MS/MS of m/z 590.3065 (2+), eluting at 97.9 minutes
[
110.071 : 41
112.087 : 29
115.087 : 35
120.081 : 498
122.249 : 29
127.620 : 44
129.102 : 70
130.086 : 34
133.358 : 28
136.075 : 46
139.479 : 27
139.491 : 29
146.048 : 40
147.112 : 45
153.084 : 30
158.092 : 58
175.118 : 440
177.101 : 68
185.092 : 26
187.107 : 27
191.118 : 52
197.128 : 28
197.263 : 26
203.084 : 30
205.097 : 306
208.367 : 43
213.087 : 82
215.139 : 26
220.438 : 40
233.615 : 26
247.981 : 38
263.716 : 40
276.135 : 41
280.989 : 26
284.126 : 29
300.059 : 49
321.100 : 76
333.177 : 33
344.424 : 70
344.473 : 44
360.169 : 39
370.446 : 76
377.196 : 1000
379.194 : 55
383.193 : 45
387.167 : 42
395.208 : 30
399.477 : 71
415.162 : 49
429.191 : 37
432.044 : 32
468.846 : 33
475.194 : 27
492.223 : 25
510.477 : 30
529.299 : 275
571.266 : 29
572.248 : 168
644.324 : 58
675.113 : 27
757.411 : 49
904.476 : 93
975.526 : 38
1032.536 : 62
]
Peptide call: FGAFLDPVADK - 0.99
Modified residues: none
Chemical formula: C56H82N12O16
Monoisotopic mass: 1178.5972 Da
Precursor mass error: +1.1 ppm
Matched intensity: 33%
Bond coverage: 8 of 10
Protein match: CDP-diacylglycerol--glycerol-3-phosphate 3-phosphatidyltransferase (pgsA, P0ABG0)
Measured neutral mass: 1178.598 Da
Stretches of unproven order: P7-V8, A9-D10
Ions assigned: 120.081 (imm F) | 205.097 (b2) | 529.299 (y5) | 904.476 (y8) | 129.102 (y1-H2O) | 177.101 (a2) | 1032.536 (y10) | 644.324 (y6) | 757.411 (y7) | 383.193 (int DPVA) | 147.112 (y1) | 276.135 (b3) | 975.526 (y9) | 130.086 (y1-NH3) | 333.177 (y3)

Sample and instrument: Sample details: material: cell-free expression reaction (PURE system); time: 16 h at 37 °C; extract: tryptic digest. Proteins were proteolysed with trypsin. Spectrometer: Q Exactive.